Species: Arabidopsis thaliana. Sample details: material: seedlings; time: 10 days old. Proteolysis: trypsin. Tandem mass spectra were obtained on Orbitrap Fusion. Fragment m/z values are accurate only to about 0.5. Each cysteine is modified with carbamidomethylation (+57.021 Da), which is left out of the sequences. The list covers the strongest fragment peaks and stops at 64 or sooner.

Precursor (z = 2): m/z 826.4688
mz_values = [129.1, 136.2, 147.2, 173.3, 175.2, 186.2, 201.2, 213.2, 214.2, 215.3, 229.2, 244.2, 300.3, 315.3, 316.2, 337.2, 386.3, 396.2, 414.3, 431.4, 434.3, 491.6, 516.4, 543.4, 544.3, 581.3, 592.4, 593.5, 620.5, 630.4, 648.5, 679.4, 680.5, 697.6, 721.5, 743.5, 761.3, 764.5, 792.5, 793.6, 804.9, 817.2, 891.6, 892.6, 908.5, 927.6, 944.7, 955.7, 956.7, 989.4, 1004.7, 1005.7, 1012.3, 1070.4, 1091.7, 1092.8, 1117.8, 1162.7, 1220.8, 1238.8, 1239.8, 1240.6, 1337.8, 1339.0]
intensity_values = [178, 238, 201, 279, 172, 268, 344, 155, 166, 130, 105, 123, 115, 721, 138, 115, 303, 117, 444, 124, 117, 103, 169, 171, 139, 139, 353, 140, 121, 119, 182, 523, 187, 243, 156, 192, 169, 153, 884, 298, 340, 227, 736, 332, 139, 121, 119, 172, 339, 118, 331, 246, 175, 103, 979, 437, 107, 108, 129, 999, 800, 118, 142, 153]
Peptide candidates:
1. SLNVFSLVISGTSSLK (near certain)
PTMs: none; Formula: C74H126N18O24; Monoisotopic mass: 1650.9192 Da; Bonds covered: 12 of 15; Precursor neutral mass: 1650.923 Da
Explained peaks: {"y1-H2O+": 129.1, "y1+": 147.2, "a2+": 173.3, "b2+": 201.2, "b3+": 315.3, "a4+": 386.3, "b4-H2O+": 396.2, "b4+": 414.3, "y4+": 434.3, "b5-H2O+": 543.4, "y6+": 592.4, "y6+ isotope": 593.5, "b6-H2O+": 630.4, "b6+": 648.5, "y7+": 679.4, "y7+ isotope": 680.5, "b7-H2O+": 743.5, "y8+": 792.5, "y8+ isotope": 793.6, "y9+": 891.6, "y9+ isotope": 892.6, "b9-H2O+": 955.7, "y10+": 1004.7, "y10+ isotope": 1005.7, "y11+": 1091.7, "y11+ isotope": 1092.8, "b11+": 1117.8, "y12-H2O+": 1220.8, "y12+": 1238.8, "y12+ isotope": 1239.8, "y13+": 1337.8}